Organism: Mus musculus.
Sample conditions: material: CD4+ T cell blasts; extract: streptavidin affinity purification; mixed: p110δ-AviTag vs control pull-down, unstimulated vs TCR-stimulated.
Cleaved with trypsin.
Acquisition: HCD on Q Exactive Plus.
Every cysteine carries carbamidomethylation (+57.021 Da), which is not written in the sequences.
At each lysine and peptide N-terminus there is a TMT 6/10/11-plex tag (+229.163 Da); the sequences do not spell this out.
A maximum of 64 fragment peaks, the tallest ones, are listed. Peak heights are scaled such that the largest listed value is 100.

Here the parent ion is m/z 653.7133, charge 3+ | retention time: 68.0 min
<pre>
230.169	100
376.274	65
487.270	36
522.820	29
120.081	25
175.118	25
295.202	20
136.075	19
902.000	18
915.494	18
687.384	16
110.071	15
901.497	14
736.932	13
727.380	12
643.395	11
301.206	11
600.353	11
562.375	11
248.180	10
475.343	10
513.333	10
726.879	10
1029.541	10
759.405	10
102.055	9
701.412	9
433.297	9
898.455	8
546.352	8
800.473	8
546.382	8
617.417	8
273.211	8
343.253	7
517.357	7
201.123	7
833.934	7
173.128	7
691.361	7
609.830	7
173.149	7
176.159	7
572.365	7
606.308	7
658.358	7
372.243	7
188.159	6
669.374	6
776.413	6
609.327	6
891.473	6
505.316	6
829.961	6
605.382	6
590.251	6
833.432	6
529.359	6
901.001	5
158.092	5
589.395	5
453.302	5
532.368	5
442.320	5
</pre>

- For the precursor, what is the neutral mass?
  Subtract 1.00728 from the m/z and multiply the result by 3: 1958.118 Da.

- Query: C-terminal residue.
  Arginine, symbol R.

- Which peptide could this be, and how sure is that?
    AADISLDNLVEGKR: 99%

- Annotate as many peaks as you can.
  immonium E 102.055
y(1)-NH3 158.092
y(1) 175.118
intact tag 230.169
a(1) 273.211
y(3)^2+ 295.202
b(1) 301.206
b(2) 372.243
b(3) 487.270
y(7)^2+ 522.820
y(3)-NH3 572.365
y(3) 589.395
b(4) 600.353
internal VEGK 643.395
b(5)-H2O 669.374
b(5) 687.384
y(4)-NH3 701.412
y(11)^2+ 736.932
b(6) 800.473
y(13)^2+ 829.961
b(7) 915.494
b(8) 1029.541

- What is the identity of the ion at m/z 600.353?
  The peak at m/z 600.353 comes from b(4), that is, the first 4 residues (AADI), charge 1+.

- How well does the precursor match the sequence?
  The calculated m/z comes out at 653.7140, for an error of -1.1 ppm.

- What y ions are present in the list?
  y1, y3, y7, y11 and y13.

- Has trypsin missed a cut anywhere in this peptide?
  Cleavage did not occur after K13; the total is 1.